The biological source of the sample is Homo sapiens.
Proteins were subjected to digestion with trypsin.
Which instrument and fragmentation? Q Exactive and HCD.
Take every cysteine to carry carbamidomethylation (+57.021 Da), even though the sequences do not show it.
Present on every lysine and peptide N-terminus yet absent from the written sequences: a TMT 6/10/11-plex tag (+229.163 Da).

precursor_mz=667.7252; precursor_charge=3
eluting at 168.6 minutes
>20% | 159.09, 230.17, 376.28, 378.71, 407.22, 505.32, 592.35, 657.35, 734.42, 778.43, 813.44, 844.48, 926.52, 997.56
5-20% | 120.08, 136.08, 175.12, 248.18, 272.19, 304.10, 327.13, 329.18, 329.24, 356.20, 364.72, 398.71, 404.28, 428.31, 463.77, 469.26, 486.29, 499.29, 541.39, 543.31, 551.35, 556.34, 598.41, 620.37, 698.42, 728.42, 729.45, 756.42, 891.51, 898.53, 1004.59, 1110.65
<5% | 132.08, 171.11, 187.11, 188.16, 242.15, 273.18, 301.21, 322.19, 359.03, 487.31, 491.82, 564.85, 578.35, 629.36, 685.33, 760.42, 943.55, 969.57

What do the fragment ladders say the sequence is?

Precursor neutral mass is 2000.154 Da (m/z 667.7252, charge state 3+).

For the y series, read from the C-terminus and start from water plus a proton (19.018):
y1 376.28: +357.26 = K(+229.16)
y2 505.32: +129.04 = E
y3 592.35: +87.03 = S
y4 778.43: +186.08 = W
y5 891.51: +113.08 = L/I
y6 1004.59: +113.08 = L/I
Between the last y ion and the whole peptide (MH+): 996.57 = an unassigned stretch

The b series is read from the N-terminus and starts from a proton (1.007):
b1 301.21: +300.20 = A with the terminal +229.16
b3 486.29: +185.08 = a mass that would fit A + N, or G + Q
b4 543.31: +57.02 = G
b5 657.35: +114.04 = N
b6 756.42: +99.07 = V
b7 813.44: +57.02 = G
b8 926.52: +113.08 = L/I
b9 997.56: +71.04 = A
b10 1110.65: +113.09 = L/I

These singly charged ions give only part of the sequence: A<gap 185.08>GNVGLALLWSEK. Leu and Ile weigh the same, so both are written L.

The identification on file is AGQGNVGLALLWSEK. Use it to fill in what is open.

185.08: GQ, 185.080 by calculation
Whole peptide: calculated 2000.146 Da, measured 2000.154.

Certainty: very strong, 99%
Ion assignments: 376.28 y1, 505.32 y2, 592.35 y3, 778.43 y4, 891.51 y5, 1004.59 y6, 301.21 b1, 486.29 b3, 543.31 b4, 657.35 b5, 756.42 b6, 813.44 b7, 926.52 b8, 997.56 b9, 1110.65 b10, 487.31 y2-H2O, 760.42 y4-H2O, 469.26 b3-NH3, 629.36 a5, 728.42 a6, 898.53 a8, 969.57 a9, 171.11 internal GL, 242.15 internal GLA, 159.09 W immonium, 230.17 tag ion